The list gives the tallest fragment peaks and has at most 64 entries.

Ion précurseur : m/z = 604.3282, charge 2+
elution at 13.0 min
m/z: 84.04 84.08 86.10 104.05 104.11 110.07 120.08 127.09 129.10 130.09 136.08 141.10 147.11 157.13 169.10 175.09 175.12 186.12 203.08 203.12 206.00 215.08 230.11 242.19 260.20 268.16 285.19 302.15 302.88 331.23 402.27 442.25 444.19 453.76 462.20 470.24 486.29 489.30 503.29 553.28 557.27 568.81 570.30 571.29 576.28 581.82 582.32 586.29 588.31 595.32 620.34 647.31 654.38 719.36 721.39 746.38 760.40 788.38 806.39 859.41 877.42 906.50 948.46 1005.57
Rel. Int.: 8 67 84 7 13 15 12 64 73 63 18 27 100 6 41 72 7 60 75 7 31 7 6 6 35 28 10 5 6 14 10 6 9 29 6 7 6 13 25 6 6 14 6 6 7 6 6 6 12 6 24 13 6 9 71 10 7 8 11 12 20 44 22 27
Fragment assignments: 147.11 (y1); 260.20 (y2); 331.23 (y3); 402.27 (y4); 489.30 (y5); 620.34 (y6); 721.39 (y7); 906.50 (y8); 453.76 (y8++); 1005.57 (y9); 503.29 (y9++); 568.81 (y10++); 203.08 (b2); 302.15 (b3); 588.31 (b5); 719.36 (b6); 806.39 (b7); 877.42 (b8); 948.46 (b9); 129.10 (y1-H2O); 130.09 (y1-NH3); 242.19 (y2-H2O); 470.24 (b4-NH3); 570.30 (b5-H2O); 571.29 (b5-NH3); 788.38 (b7-H2O); 859.41 (b8-H2O); 175.09 (a2); 595.32 (precursor-H2O++); 230.11 (internal-SAA); 285.19 (internal-VK(cam)); 84.08 (imm(K-NH3)); 86.10 (imm(L/I)); 104.05 (imm(M))
Top hit: AMVK(cam)TMSAALK, probability 90%
Elemental formula: C51H94N14O15S2 | Theoretical neutral mass: 1206.6465 Da | Mass error: -3.8 ppm | Explained intensity: 69% | Protein match: Lipoamide acyltransferase component of branched-chain alpha-keto acid dehydrogenase complex, mitochondrial (Dbt, P53395) | Organism: Mus musculus | Order not fixed by the main ion series: none

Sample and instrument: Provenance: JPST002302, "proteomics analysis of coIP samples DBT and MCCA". The sample was prepared from Mus musculus. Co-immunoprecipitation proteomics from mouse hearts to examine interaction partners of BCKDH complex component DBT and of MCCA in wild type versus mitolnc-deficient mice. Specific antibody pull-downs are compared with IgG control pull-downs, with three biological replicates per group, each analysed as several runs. Sample details: genotype: wild type; treatment: anti-DBT antibody pull-down. Proteins were cut into peptides with trypsin. Tandem mass spectra were obtained on Q Exactive by means of HCD fragmentation.